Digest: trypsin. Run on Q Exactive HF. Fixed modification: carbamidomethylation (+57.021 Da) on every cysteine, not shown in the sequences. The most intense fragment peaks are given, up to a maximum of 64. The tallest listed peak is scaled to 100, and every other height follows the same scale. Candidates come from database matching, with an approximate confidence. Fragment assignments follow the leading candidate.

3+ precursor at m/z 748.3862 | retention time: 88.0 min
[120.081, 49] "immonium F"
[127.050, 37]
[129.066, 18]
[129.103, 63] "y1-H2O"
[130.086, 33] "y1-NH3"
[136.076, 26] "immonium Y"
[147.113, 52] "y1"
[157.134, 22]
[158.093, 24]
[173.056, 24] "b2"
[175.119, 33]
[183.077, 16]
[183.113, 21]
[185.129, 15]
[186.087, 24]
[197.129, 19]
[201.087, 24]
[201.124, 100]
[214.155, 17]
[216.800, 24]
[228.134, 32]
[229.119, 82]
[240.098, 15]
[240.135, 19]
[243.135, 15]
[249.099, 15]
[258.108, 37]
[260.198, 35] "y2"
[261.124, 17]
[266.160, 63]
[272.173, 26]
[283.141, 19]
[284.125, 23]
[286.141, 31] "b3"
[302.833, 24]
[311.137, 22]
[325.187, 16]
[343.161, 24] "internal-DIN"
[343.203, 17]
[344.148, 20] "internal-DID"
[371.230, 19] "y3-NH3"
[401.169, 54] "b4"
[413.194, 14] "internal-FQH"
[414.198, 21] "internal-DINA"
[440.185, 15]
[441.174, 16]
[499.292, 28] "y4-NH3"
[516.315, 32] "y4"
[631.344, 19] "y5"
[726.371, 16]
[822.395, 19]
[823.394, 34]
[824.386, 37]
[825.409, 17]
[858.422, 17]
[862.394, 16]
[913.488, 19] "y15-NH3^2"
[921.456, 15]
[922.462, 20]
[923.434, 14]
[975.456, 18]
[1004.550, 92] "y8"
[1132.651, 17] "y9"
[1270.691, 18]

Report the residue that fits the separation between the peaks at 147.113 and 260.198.
Subtraction gives 113.085, which matches the residue mass of leucine or isoleucine (L/I) (113.084).

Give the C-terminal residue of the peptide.
Lysine (K)

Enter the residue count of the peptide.
Residues: 19.

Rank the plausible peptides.
GDIDINAFQHKPYLDQQIK
Reliability: 0.99

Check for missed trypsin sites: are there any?
Zero.

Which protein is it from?
Lipoprotein (metQ, B4F246, Proteus mirabilis), residues 79 to 97.